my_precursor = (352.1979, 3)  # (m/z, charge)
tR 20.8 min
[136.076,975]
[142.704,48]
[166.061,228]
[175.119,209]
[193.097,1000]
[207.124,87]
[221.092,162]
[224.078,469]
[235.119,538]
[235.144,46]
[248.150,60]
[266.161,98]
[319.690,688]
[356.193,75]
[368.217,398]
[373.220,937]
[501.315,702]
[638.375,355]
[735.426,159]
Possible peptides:
  GYVPHKPTR (99%)
Formula: C48H75N15O12
Calculated mass: 1053.5720 Da
Error: -0.1 ppm
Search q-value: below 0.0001
Source protein: Zinc transporter 11 (KK1_039469, A0A151R9B5)
Taxon: Cajanus cajan
Measured neutral mass: 1053.572 Da
Assigned peaks:
193.097: a2
136.076: imm(Y)
373.220: y3
501.315: y4
319.690: y5++
235.119: int. PH
368.217: y6++
638.375: y5
175.119: y1
221.092: b2
735.426: y6
266.161: int. HK
207.124: int. PH-CO
356.193: y3-NH3

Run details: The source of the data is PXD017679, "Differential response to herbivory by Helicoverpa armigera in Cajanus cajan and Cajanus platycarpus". Source species: Cajanus cajan. Experimental condition: material: leaf. Protease used: trypsin. The experiment used Q Exactive HF as its mass spectrometer.